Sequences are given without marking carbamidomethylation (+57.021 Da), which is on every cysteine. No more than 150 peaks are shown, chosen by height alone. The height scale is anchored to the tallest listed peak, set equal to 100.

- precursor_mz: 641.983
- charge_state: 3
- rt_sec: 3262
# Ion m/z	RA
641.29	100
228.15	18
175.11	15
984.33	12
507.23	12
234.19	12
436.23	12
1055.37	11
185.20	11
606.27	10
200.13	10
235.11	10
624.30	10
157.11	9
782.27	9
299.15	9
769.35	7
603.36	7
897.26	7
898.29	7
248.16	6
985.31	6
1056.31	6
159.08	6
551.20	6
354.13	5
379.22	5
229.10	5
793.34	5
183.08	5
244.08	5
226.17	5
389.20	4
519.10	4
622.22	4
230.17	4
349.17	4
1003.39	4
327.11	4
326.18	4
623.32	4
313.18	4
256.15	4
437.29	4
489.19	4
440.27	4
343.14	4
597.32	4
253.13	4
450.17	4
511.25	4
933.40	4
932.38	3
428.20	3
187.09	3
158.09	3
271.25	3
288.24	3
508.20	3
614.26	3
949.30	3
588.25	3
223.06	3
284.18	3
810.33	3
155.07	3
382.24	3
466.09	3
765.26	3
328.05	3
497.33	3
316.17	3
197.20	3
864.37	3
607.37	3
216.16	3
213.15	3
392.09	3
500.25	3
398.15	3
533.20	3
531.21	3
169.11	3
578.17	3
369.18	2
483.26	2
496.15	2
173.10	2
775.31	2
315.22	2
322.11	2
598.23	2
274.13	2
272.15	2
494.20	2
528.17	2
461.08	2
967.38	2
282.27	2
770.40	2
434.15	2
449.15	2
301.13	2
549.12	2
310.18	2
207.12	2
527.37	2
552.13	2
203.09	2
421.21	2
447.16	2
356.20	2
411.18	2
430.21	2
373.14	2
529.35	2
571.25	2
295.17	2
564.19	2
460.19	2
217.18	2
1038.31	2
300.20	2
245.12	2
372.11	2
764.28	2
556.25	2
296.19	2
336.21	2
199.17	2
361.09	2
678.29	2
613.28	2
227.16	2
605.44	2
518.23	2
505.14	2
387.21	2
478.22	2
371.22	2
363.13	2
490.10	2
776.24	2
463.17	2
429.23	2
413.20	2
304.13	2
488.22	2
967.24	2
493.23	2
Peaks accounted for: 157.11 [b3++] | 175.11 [y3++] | 183.08 [b2-NH3] | 200.13 [b2] | 216.16 [y2-H2O] | 234.19 [y2] | 295.17 [b3-H2O] | 313.18 [b3] | 349.17 [y3] | 428.20 [b4] | 450.17 [y4] | 507.23 [y5] | 508.20 [y5 iso1] | 606.27 [y6] | 607.37 [y6 iso1] | 624.30 [y11++] | 678.29 [b6] | 769.35 [y7] | 770.40 [y7 iso1] | 775.31 [b7-H2O] | 793.34 [b7] | 932.38 [y8] | 1003.39 [y9]
What it could be:
1. KALDSYDKAYYVGTDSK, almost certain, 99%
PTMs: none
Bond coverage: 13 of 16
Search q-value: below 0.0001
Residues the ladder does not order: K1-A2, S5-Y6, S16-K17

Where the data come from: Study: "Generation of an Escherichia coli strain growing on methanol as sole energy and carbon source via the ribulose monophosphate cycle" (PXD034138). Biological source: Escherichia coli. Sample conditions: material: cells. Proteolysis was carried out with trypsin. Acquired on Orbitrap Fusion Lumos. Fragment tolerance: 0.5 m/z.